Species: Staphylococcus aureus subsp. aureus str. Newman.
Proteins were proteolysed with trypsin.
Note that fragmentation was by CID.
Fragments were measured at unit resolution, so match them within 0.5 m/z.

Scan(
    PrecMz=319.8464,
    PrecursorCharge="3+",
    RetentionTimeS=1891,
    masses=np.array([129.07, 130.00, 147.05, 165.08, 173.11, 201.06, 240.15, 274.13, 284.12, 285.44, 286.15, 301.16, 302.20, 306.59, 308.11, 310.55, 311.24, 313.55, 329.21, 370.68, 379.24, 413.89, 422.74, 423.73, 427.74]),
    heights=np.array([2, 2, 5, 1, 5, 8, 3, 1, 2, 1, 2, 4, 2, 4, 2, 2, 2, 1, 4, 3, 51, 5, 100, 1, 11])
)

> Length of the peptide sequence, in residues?
8 amino acid residues.

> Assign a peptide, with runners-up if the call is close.
ISWNKPGR
Confidence in the match: 99%

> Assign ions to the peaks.
422.74 (y(7)^2); 379.24 (y(6)^2); 201.06 (b(2)); 173.11 (a(2)); 329.21 (y(3)); 286.15 (y(5)^2)